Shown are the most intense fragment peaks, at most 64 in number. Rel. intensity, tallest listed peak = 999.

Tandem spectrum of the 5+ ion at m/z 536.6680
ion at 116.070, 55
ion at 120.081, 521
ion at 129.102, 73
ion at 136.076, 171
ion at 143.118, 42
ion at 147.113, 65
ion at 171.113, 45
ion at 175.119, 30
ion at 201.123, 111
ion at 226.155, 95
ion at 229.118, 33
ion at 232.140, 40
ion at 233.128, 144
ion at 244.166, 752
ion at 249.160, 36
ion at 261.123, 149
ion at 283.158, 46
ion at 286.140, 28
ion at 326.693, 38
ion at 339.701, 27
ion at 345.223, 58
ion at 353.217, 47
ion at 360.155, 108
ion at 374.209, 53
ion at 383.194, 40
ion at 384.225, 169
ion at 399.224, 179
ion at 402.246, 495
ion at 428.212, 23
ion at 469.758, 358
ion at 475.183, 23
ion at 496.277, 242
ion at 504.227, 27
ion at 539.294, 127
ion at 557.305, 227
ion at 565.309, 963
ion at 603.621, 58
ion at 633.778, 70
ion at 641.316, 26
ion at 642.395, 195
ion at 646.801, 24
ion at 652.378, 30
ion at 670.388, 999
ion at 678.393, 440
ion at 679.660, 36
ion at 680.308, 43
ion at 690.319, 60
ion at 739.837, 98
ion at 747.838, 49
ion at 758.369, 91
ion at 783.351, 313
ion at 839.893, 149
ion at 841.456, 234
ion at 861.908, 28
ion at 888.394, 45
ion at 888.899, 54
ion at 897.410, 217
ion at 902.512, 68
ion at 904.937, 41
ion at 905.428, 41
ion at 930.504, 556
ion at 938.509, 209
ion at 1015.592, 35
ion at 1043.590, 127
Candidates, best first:
1. LGLDPFDLSGETHRMHAMQLADPK, probable
Modifications: none
Elemental formula: C116H183N33O36S2
Calculated monoisotopic mass: 2678.2945 Da
Matched intensity: 25%
Backbone bonds with an ion: 8 of 23
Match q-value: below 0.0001
Species: Akkermansia muciniphila
Observed mass: 2678.304 Da
Stretches of unproven order: L1-G2, L3-D4, S9-D22
Peak identities: y2 at 244.17, immonium F at 120.08, b5 at 496.28, b4 at 399.22, int DPF at 360.16, y2-H2O at 226.16, b7 at 758.37, y1-H2O at 129.10, y1 at 147.11, y16 3+ at 603.62, b2 at 171.11, a2 at 143.12, y16 2+ at 904.94, int GLDP at 383.19, y18 3+ at 679.66, int GLD at 286.14, y17 3+ at 641.32, int QLAD at 428.21, int DPFD at 475.18
Likely also present: RIEASLPYIYGIGR, 3+, precursor 536.64. Ions: y1 at 175.12, y2 at 232.14, y3 at 345.22, y4 at 402.25, b5 at 557.31, y5 at 565.31, b6 at 670.39, y6 at 678.39, y7 at 841.46, b8 at 930.50, y8 at 938.51, b9 at 1043.59

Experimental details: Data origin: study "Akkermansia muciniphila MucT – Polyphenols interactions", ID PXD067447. In terms of species, the sample is from Akkermansia muciniphila ATCC BAA-835. Conditions of this sample: strain: MucT (ATCC BAA-835); material: cells; medium: basal medium; treatment: vehicle control; time: 21 h. The proteins were cleaved with trypsin. MS/MS on Orbitrap Exploris 480, fragmentation by HCD.